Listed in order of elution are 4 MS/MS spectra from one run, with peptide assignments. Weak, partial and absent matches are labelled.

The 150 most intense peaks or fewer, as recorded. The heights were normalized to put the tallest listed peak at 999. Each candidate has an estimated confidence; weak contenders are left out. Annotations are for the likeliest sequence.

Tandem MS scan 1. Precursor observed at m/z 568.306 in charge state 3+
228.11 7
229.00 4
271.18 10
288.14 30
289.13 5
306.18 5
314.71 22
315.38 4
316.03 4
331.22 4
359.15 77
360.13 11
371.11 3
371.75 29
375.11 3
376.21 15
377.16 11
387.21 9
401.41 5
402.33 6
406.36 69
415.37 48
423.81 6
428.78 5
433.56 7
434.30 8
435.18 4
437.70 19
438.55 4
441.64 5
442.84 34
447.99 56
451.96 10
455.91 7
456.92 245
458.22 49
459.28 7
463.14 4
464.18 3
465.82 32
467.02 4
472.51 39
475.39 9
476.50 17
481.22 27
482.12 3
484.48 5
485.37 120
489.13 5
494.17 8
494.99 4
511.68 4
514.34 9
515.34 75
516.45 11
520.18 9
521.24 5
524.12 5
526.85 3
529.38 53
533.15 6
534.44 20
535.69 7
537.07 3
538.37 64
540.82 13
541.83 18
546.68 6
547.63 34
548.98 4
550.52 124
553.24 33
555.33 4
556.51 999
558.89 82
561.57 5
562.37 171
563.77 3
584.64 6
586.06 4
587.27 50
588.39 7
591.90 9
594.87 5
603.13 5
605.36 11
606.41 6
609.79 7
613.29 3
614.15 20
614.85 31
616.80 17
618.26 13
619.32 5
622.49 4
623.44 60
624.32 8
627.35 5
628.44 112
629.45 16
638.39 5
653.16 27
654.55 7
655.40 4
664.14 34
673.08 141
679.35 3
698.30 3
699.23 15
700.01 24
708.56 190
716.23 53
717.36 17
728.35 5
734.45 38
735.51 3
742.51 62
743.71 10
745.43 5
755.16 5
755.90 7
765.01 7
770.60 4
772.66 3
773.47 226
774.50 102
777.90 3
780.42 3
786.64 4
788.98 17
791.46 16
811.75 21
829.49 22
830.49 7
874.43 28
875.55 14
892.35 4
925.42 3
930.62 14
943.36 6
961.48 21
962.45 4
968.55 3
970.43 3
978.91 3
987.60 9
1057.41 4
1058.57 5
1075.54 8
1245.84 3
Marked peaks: no assignments
Potential peptides: not identified

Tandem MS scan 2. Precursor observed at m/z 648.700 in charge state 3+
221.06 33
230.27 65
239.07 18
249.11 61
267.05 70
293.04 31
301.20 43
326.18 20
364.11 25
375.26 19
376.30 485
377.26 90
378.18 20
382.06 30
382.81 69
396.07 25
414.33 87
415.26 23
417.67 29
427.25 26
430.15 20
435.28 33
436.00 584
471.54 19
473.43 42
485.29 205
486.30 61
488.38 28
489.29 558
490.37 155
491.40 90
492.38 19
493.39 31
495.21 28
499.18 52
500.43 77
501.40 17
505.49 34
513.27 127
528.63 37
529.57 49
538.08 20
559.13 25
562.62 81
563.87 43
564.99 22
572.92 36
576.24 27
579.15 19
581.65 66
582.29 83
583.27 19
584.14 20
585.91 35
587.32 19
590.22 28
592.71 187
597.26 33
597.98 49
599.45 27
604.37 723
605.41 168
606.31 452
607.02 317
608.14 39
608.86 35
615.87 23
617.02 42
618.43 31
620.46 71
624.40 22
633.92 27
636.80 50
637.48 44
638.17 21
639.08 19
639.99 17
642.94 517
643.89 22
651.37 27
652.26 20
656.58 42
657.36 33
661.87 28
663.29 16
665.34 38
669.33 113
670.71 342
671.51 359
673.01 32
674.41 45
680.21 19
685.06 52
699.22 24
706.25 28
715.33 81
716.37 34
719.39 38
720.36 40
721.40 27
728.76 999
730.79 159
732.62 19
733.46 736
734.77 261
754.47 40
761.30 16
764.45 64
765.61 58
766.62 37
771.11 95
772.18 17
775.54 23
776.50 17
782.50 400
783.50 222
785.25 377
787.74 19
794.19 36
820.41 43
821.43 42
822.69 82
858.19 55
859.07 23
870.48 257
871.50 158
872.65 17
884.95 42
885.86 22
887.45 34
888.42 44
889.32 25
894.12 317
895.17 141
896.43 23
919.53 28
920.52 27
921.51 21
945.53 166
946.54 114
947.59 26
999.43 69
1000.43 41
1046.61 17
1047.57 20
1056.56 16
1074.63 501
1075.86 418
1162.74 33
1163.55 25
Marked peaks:
376.30,y1 +K(tmt)
489.29,y2 +I
604.37,y3 +D
733.46,y4 +E
870.48,y5 +H
436.00,y5^2
999.43,y6 +E
730.79,y10^2
822.69,y12^2 +LA
301.20,b1 +(tmt)-A
414.33,b2 +L
485.29,b3 +A
669.33,b5 +PS
782.50,b6 +I
945.53,b7 +Y
1074.63,b8 +E
606.31,b9^2 +H
670.71,b10^2 +E
728.76,b11^2 +D
785.25,b12^2 +I
715.33,y4-H2O
651.37,b5-H2O
582.29,b4 or y7^2
642.94,p-H2O^3
377.26,y1 13C
415.26,b2 13C
486.30,b3 13C
490.37,y2 13C
605.41,y3 13C
783.50,b6 13C
871.50,y5 13C
946.54,b7 13C
1000.43,y6 13C
Potential peptides:
1) (tmt)-ALAPSIYEHEDIK(tmt) (0.99)
Modified residues: a TMT 6/10/11-plex tag on the N-terminus and a TMT 6/10/11-plex tag on K13 | Theoretical neutral mass: 1943.0770 Da | Bonds covered: 11 of 12 | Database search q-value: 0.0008

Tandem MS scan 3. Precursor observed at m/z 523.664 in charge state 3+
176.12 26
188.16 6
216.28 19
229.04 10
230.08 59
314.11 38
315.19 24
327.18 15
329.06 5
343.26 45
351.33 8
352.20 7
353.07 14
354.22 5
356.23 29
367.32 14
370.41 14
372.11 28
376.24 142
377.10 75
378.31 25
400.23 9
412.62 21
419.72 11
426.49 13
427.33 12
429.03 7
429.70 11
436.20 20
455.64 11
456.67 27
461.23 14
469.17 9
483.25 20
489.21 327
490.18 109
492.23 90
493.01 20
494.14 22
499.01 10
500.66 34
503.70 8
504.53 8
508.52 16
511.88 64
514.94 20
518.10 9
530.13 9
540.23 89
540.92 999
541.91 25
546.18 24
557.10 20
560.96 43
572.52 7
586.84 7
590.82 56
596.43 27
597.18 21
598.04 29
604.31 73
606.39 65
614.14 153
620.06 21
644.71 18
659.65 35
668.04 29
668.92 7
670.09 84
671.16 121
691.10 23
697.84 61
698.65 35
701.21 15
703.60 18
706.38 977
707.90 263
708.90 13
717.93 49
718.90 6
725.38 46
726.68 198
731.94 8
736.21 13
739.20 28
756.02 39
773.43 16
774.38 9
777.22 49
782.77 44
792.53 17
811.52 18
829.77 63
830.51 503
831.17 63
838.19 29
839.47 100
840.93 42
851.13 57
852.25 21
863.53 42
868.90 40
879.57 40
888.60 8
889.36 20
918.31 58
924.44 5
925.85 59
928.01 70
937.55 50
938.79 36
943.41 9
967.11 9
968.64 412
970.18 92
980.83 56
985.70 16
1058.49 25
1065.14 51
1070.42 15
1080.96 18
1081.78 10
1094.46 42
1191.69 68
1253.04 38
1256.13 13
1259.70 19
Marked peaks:
376.24,y1 +K(tmt)
489.21,y2 +I
511.88,y7^2
540.23,y8^2 +G
614.14,y9^2 +F
343.26,b1 +(tmt)-I
604.31,b4 +FGG
830.51,b6 +LI
540.92,b8^2 +LD(na)
490.18,y2 13C
Potential peptides:
1) (tmt)-IFGGLILDIK(tmt) + a sodium ion in place of a proton (+21.982 Da) (site open) (0.45)
2) (tmt)-LFGGLILDIK(tmt) with a sodium ion in place of a proton (+21.982 Da); the site is not settled (0.45)

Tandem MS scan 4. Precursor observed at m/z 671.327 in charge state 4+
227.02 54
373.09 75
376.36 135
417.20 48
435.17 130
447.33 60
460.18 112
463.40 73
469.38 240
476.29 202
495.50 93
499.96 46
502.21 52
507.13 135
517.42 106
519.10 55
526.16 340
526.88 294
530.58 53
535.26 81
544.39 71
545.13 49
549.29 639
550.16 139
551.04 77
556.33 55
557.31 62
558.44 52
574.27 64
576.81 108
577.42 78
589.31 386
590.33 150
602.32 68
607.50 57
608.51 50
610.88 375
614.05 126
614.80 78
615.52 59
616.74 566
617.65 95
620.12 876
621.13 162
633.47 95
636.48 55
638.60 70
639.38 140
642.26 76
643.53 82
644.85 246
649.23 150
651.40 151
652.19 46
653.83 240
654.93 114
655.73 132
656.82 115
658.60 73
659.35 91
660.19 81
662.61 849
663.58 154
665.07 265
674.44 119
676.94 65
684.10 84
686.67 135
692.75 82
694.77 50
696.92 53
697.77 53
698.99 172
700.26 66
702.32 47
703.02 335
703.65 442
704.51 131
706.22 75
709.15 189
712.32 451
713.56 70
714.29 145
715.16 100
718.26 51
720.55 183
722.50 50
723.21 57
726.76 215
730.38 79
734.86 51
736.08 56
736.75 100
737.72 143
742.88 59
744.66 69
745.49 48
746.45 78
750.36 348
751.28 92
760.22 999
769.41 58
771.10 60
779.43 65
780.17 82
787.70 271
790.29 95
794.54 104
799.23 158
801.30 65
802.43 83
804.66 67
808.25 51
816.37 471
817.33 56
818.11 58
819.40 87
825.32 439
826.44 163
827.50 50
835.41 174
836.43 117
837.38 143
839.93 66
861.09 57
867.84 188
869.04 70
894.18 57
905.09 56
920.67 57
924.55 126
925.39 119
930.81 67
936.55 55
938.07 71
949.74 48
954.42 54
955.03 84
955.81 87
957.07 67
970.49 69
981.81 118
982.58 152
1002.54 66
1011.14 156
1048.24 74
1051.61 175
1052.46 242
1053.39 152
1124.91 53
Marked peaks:
435.17,y3 +FIR
549.29,y4 +N
662.61,y5 +L
825.32,y6 +Y
954.42,y7 +E
1051.61,y8 +P
639.38,y10^2 +LI
787.70,y12^2 +EE(ca)
924.55,y14^2 +NC(cam)
476.29,b2 +(tmt)-VF
589.31,b3 +I
720.55,b4 +M
835.41,b5 +D
703.65,b9^2
760.22,b10^2 +L
816.37,b11^2 +I
1011.14,b14^2 +PEY
550.16,y4 13C
590.33,b3 13C
663.58,y5 13C
826.44,y6 13C
836.43,b5 13C
Potential peptides:
1) (tmt)-VFIMDNC(cam)EELIPEYLNFIR, carrying a calcium ion in place of two protons (+37.947 Da) at an undetermined site (0.90)

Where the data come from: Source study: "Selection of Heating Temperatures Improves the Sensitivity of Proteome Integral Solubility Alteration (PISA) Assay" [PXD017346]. Taxonomy: Homo sapiens. The study evaluates how the choice of heating temperatures affects the sensitivity of the proteome integral solubility alteration (PISA) thermal shift assay. Human cell line lysate was treated with a ligand (here 10 mM NAD) or control, heated at selected temperatures (52 and 54 °C), and the soluble fractions were compared by TMT-based quantitative proteomics. Experimental condition: material: cell line lysate. Digestion of the proteins employed trypsin. Instrument and fragmentation method: Orbitrap Fusion, CID. MS2 resolution: low (0.5 m/z tolerance).